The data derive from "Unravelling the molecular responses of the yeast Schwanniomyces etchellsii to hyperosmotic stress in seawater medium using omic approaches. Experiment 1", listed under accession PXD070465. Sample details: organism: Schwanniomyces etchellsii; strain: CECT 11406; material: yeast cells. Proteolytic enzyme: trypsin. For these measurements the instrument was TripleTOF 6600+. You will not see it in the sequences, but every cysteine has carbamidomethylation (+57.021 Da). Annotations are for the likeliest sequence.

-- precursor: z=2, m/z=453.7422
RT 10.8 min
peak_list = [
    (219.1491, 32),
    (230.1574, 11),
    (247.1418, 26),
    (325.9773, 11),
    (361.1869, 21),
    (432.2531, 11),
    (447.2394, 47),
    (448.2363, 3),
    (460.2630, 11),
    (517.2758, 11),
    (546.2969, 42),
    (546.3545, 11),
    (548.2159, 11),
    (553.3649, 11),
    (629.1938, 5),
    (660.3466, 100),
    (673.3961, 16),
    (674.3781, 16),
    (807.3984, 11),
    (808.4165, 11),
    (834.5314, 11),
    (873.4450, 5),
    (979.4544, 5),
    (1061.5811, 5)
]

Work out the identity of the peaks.
| m/z | ion |
|---|---|
| 447.2394 | y4 |
| 546.2969 | y5 |
| 660.3466 | y6 |
| 807.3984 | y7 |
| 247.1418 | b2 |
| 361.1869 | b3 |
| 460.2630 | b4 |
| 517.2758 | b5 |
| 219.1491 | a2 |

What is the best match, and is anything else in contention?
VFNVGNTR, very strong, 99%